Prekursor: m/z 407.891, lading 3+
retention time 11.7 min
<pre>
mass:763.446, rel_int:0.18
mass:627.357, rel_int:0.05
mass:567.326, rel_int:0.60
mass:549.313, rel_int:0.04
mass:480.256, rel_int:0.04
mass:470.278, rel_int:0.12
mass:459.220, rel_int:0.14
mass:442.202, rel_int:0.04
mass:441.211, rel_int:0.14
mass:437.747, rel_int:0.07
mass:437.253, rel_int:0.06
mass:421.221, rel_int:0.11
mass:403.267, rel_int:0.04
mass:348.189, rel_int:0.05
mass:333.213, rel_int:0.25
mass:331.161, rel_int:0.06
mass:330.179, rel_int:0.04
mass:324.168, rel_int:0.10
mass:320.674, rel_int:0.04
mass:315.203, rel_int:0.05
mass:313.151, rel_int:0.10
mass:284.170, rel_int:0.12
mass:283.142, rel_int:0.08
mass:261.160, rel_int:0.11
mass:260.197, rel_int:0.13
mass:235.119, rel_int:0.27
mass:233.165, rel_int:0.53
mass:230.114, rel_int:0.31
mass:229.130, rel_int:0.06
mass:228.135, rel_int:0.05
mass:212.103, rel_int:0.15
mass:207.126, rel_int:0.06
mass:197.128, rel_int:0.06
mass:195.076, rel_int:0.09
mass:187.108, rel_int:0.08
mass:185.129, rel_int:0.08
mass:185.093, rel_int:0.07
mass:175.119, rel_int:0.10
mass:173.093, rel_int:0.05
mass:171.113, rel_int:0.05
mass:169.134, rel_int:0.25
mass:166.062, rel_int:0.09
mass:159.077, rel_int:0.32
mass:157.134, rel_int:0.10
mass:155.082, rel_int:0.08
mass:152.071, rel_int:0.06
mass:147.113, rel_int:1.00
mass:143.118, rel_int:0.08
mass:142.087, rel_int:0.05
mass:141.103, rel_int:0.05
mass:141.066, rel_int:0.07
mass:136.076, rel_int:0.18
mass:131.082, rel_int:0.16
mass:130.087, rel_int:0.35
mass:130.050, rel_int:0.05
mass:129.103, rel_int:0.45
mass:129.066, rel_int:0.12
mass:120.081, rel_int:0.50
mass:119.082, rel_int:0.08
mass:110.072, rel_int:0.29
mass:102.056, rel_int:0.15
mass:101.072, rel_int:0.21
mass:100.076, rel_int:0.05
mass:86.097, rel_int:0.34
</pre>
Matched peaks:
* 147.113 = y1
* 333.213 = y2
* 470.278 = y3
* 567.326 = y4
* 284.170 = y4++
* 763.446 = y6
* 159.077 = b2
* 230.114 = b3
* 331.161 = b4
* 459.220 = b5
* 129.103 = y1-H2O
* 130.087 = y1-NH3
* 315.203 = y2-H2O
* 549.313 = y4-H2O
* 437.747 = y7-NH3++
* 141.066 = b2-H2O
* 212.103 = b3-H2O
* 313.151 = b4-H2O
* 441.211 = b5-H2O
* 131.082 = a2
* 129.066 = int(GA)
* 155.082 = int(AT-H2O)
* 169.134 = int(PV-CO)
* 173.093 = int(AT)
* 197.128 = int(PV)
* 207.126 = int(PH-CO)
* 235.119 = int(PH)
* 324.168 = int(HK(cm))
* 421.221 = int(PHK(cm))
* 101.072 = Q immonium
* 110.072 = H immonium
Likeliest peptide: TGATQPVPHK(cm)K
Confidence: 0.75
Alternatives: none of these (0.25)
Neutral mass: 1220.651 Da

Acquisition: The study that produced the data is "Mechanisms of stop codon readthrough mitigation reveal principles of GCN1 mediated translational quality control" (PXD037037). The study's record names Caenorhabditis elegans and Homo sapiens. Digestion enzyme: trypsin. Precursors were fragmented using HCD; instrument: Q Exactive HF.